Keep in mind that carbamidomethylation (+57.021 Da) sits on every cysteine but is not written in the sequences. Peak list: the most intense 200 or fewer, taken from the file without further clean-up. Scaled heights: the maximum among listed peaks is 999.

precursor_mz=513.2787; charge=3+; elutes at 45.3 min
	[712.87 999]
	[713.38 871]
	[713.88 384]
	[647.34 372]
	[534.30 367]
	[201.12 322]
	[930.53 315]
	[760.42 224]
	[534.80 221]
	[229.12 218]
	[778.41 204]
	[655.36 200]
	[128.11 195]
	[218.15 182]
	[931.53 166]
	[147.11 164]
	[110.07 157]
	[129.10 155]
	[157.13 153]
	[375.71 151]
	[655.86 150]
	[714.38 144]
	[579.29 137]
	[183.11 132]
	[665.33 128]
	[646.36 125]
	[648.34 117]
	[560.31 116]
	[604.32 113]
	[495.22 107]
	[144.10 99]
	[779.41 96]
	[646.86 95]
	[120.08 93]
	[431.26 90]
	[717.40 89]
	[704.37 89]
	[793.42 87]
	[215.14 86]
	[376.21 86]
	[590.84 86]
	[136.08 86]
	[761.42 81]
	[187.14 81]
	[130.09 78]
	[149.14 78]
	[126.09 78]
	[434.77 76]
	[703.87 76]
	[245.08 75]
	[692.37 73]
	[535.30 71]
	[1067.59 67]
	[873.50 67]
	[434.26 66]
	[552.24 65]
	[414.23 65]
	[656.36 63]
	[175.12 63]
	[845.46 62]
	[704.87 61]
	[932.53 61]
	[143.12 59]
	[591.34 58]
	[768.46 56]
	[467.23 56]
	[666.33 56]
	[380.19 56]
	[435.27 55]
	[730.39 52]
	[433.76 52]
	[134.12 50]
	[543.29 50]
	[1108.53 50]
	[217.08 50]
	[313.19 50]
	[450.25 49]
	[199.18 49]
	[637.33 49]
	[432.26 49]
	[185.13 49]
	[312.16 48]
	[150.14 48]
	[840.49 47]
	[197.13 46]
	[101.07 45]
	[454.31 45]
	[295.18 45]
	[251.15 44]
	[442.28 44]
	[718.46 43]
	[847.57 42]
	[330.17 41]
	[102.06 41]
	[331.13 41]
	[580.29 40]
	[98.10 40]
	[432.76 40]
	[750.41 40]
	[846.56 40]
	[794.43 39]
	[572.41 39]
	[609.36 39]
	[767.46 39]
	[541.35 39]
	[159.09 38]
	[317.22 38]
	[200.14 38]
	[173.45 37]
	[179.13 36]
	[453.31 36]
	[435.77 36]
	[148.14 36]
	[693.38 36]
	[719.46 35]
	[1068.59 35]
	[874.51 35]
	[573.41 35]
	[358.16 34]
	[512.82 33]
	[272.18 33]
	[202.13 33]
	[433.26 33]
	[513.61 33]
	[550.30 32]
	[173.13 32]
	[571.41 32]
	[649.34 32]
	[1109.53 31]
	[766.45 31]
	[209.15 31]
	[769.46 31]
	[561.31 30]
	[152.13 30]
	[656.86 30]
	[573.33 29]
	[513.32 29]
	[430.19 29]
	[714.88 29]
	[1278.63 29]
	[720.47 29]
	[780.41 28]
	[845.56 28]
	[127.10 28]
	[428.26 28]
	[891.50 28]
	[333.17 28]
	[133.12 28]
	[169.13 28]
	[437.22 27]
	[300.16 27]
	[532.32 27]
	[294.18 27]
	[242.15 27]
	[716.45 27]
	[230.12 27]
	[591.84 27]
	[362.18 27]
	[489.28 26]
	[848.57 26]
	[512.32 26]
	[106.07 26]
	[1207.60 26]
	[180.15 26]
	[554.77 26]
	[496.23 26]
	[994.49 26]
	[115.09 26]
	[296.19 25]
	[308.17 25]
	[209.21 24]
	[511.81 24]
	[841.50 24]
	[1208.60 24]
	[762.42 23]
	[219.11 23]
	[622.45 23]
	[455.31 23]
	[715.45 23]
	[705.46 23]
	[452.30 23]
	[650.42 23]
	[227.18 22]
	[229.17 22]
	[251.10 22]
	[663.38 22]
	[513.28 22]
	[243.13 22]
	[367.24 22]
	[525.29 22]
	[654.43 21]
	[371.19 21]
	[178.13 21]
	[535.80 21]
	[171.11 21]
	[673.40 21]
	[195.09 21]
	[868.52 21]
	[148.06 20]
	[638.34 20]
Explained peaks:
147.11: y1+ +K
218.15: y2+ +A
317.22: y3+ +V
431.26: y4+ +N
560.31: y5+ +E
647.34: y6+ +S
760.42: y7+ +L
873.50: y8+ +L
930.53: y9+ +G
1067.59: y10+ +H
534.30: y10++
590.84: y11++ +L
655.36: y12++ +E
712.87: y13++ +D
229.12: b2+ +LD
358.16: b3+ +E
665.33: b6+ +LHG
333.17: b6++
778.41: b7+ +L
891.50: b8+ +L
129.10: y1-H2O+
130.09: y1-NH3+
200.14: y2-H2O+
414.23: y4-NH3+
525.29: y10-H2O++
646.36: y12-H2O++
703.87: y13-H2O++
704.37: y13-NH3++
201.12: a2+
330.17: a3+
637.33: a6+
750.41: a7+
513.28: precursor+++
143.12: internal-GL-CO
171.11: internal-GL
195.09: internal-HG
199.18: internal-LL-CO
215.14: internal-EL-CO
217.08: internal-SE
227.18: internal-LL
243.13: internal-EL
245.08: internal-DE
251.15: internal-LH
308.17: internal-LHG
331.13: internal-SEN
362.18: internal-ELH-H2O
380.19: internal-ELH
430.19: internal-SENV
437.22: internal-ELHG
495.22: internal-DELH
102.06: immonium E
110.07: immonium H
202.13: a2+ iso1
230.12: b2+ iso1
496.23: internal-DELH iso1
513.61: precursor+++ iso1
534.80: y10++ iso1
535.30: y10++ iso2
535.80: y10++ iso3
561.31: y5+ iso1
591.34: y11++ iso1
591.84: y11++ iso2
638.34: a6+ iso1
646.86: y12-H2O++ iso1
648.34: y6+ iso1
649.34: y6+ iso2
655.86: y12++ iso1
656.36: y12++ iso2
656.86: y12++ iso3
666.33: b6+ iso1
704.87: y13-NH3++ iso1
713.38: y13++ iso1
713.88: y13++ iso2
714.38: y13++ iso3
761.42: y7+ iso1
762.42: y7+ iso2
779.41: b7+ iso1
780.41: b7+ iso2
874.51: y8+ iso1
931.53: y9+ iso1
932.53: y9+ iso2
1068.59: y10+ iso1
Likeliest peptide: LDELHGLLSENVAK
Confidence: 0.99
Molecular formula: C67H112N18O23
Backbone bonds with an ion: 13 of 13
Precursor neutral mass: 1536.814 Da
Stretches of unproven order: none

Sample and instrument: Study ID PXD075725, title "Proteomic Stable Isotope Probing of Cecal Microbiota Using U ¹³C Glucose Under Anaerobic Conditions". For digestion, trypsin was used. Which instrument and fragmentation? Orbitrap Fusion Lumos and HCD.